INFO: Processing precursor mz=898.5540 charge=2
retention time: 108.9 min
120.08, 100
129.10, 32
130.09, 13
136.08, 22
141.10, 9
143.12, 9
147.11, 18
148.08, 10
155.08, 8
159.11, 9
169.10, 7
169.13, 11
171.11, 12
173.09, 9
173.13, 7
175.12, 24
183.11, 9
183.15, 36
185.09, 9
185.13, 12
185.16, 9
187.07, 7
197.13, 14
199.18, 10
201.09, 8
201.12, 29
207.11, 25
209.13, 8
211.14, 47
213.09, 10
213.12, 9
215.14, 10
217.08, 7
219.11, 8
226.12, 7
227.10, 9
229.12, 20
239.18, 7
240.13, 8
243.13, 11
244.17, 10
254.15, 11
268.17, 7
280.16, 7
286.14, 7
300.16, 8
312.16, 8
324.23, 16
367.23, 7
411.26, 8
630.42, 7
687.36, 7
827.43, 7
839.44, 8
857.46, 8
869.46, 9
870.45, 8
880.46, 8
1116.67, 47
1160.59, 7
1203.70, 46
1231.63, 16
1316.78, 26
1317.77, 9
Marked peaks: 120.08 (immonium F); 129.10 (a2); 130.09 (y1-NH3); 147.11 (y1); 268.17 (internal-GLP); 324.23 (internal-LPL); 367.23 (b4); 411.26 (internal-PLLS); 630.42 (y6); 1116.67 (y10); 1203.70 (y11); 1316.78 (y12); 1317.77 (y12 iso1)
Assignment: VGLPLLSPEFLLTGVLK
Probability correct: 0.90
Chemical formula: C87H146N18O22
Calculated monoisotopic mass: 1795.0859 Da
Mass error: +4.2 ppm
Explained intensity: 36%
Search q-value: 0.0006
Source protein: Mediator of DNA damage checkpoint protein 1 (MDC1, Q14676)
Taxon: Homo sapiens

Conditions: Source species: Homo sapiens. Sample details: strain: HEK293T; material: cells; genotype: empty vector; medium: DMEM with 10% fetal bovine serum; time: 48 h after transfection. Cleavage enzyme: trypsin. Precursors were fragmented using HCD; instrument: Q Exactive.